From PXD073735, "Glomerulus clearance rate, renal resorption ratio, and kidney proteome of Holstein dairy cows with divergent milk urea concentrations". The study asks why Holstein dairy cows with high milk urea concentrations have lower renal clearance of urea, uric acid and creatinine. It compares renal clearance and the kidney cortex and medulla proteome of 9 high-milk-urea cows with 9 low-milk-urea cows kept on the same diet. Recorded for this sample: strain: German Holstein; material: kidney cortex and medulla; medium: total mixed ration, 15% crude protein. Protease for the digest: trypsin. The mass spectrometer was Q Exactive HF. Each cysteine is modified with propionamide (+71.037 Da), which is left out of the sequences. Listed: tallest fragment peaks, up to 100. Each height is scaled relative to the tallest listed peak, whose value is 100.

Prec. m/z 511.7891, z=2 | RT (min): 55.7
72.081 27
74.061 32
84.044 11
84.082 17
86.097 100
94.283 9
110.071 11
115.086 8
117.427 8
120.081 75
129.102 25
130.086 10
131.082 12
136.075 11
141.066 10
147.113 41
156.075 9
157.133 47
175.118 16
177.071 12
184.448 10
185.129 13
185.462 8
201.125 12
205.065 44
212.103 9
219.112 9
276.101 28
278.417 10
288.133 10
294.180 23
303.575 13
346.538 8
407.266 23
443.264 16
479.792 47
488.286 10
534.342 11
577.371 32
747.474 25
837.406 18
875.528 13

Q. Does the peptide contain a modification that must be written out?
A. Affirmative: oxidation on M1.

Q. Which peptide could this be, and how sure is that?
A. M[Oxidation]GAGIAVLFK
Conf.: 99%
Alternative assignments: none close

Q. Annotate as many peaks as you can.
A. 86.097 imm L/I, 120.081 imm F, 157.133 internal-IA-CO, 479.792 prec-CH4SO²⁺, 205.065 b2, 147.113 y1, 577.371 y5, 276.101 b3, 72.081 imm V, 129.102 y1-H2O, 747.474 y7, 294.180 y2, 407.266 y3, 84.082 imm K-NH3, 185.129 internal-IA, 875.528 y9, 177.071 a2, 130.086 y1-NH3, 141.066 b2-CH4SO, 212.103 b3-CH4SO